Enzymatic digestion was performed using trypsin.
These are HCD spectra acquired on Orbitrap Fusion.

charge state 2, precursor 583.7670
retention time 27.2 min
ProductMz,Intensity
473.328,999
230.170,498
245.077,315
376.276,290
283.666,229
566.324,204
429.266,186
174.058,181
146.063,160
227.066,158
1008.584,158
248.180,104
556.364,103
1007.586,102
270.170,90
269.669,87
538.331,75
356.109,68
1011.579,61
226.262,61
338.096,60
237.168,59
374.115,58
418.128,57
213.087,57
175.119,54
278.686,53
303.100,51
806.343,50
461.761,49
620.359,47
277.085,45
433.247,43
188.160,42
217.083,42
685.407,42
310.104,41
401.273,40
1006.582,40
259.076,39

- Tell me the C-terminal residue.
  Lysine (K).

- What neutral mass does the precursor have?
  Multiplying (m/z − 1.00728) by 2 gives a neutral mass of 1165.519 Da.

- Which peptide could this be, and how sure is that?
  [Acetyl]-MEDEM[Oxidation]PK[TMT6plex]
Assignment confidence: confident

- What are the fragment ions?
  y1+ = 376.276, y2+ = 473.328, y3+ = 620.359, b1+ = 174.058, b2+ = 303.100, b3+ = 418.128, y3-CH4SO+ = 556.364, y4-CH4SO+ = 685.407, a1+ = 146.063, whole tag = 230.170

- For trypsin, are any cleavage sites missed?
  Zero missed sites.

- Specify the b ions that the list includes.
  b1, b2 and b3.